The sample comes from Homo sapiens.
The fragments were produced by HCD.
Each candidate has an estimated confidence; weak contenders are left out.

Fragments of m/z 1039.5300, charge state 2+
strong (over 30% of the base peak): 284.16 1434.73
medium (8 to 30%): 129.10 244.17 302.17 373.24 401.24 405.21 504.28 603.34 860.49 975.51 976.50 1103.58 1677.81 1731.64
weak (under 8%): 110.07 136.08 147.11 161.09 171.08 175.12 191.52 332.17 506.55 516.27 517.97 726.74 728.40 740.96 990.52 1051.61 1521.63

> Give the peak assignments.
y1 175.12
y3 405.21
y4 504.28
y5 603.34
y8 860.49
y10 1103.58
y13 1434.73
y15 1677.81
b3 302.17
b4 401.24
b5 516.27
b2-H2O 171.08
b3-H2O 284.16
a2 161.09
a4 373.24
imm(Y) 136.08

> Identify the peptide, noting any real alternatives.
STLVDQPYANEGTVVVTER
Estimated probability: 99%

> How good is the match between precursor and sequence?
A theoretical m/z of 1039.5237 puts the error at +6.1 ppm.

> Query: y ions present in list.
y1, y3, y4, y5, y8, y10, y13 and y15.